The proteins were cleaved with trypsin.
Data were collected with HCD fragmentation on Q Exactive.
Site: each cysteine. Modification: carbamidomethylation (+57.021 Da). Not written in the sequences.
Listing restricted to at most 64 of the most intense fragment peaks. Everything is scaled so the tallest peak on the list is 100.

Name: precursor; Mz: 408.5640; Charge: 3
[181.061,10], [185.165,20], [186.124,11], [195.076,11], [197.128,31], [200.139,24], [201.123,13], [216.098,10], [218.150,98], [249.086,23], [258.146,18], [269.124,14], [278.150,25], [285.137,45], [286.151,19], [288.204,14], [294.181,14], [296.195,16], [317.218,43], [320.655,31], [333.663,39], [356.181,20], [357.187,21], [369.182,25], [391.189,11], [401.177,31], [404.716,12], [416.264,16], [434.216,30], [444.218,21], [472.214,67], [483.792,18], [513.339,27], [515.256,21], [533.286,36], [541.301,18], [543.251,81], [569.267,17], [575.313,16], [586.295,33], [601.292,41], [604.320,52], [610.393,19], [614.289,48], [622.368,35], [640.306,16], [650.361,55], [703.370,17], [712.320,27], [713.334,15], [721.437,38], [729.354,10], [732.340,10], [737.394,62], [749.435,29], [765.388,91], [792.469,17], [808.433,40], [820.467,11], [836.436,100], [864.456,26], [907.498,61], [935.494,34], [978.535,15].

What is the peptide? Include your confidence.
AADERAPPVVAK 0.99

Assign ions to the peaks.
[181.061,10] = ?, [185.165,20] = ?, [186.124,11] = ?, [195.076,11] = ?, [197.128,31] = ?, [200.139,24] = y2-H2O, [201.123,13] = y2-NH3, [216.098,10] = ?, [218.150,98] = y2, [249.086,23] = ?, [258.146,18] = ?, [269.124,14] = ?, [278.150,25] = ?, [285.137,45] = ?, [286.151,19] = ?, [288.204,14] = ?, [294.181,14] = int PPV, [296.195,16] = int PVV, [317.218,43] = y3, [320.655,31] = ?, [333.663,39] = ?, [356.181,20] = ?, [357.187,21] = int ERA, [369.182,25] = ?, [391.189,11] = ?, [401.177,31] = int DER, [404.716,12] = ?, [416.264,16] = ?, [434.216,30] = ?, [444.218,21] = ?, [472.214,67] = int ADER, [483.792,18] = y9^2+, [513.339,27] = y5, [515.256,21] = a5, [533.286,36] = ?, [541.301,18] = y10^2+, [543.251,81] = b5, [569.267,17] = ?, [575.313,16] = ?, [586.295,33] = a6, [601.292,41] = ?, [604.320,52] = ?, [610.393,19] = y6, [614.289,48] = b6, [622.368,35] = ?, [640.306,16] = ?, [650.361,55] = ?, [703.370,17] = ?, [712.320,27] = ?, [713.334,15] = ?, [721.437,38] = ?, [729.354,10] = ?, [732.340,10] = ?, [737.394,62] = ?, [749.435,29] = ?, [765.388,91] = ?, [792.469,17] = ?, [808.433,40] = ?, [820.467,11] = ?, [836.436,100] = ?, [864.456,26] = ?, [907.498,61] = ?, [935.494,34] = ?, [978.535,15] = ?.

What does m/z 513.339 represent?
Peak m/z 513.339 -> y5: the last 5 residues (PVVAK), charge 1+.

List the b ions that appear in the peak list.
b5 and b6.